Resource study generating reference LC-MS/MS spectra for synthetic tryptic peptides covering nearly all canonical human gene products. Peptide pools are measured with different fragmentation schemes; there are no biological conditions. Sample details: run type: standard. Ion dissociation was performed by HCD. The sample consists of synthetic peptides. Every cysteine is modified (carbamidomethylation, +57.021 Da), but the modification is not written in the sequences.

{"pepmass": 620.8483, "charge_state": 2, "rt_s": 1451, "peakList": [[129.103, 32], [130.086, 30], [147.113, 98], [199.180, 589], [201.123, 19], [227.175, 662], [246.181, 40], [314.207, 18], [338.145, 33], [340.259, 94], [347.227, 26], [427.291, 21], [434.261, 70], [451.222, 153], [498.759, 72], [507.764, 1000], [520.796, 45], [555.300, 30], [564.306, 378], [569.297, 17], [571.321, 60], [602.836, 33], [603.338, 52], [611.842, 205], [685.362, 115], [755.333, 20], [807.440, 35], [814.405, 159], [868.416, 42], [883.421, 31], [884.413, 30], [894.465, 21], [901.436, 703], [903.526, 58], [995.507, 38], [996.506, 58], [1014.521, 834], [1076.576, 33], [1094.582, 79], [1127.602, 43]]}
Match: LLLSENHSTVK, probability 0.99
Mods: none; Formula: C54H93N15O18; Monoisotopic mass: 1239.6823 Da; Mass error: -0.2 ppm; Bond coverage: 10 of 10; Measured neutral mass: 1239.682 Da
Annotation:
129.103	y1-H2O
130.086	y1-NH3
147.113	y1
199.180	a2
201.123	int LS
227.175	b2
246.181	y2
314.207	int LLS
340.259	b3
347.227	y3
427.291	b4
434.261	y4
451.222	y8++
498.759	y9-H2O++
507.764	y9++
555.300	y10-H2O++
564.306	y10++
571.321	y5
611.842	prec-H2O++
685.362	y6
807.440	b7
814.405	y7
883.421	y8-H2O
884.413	y8-NH3
894.465	b8
901.436	y8
995.507	b9
996.506	y9-H2O
1014.521	y9
1076.576	b10-H2O
1094.582	b10
1127.602	y10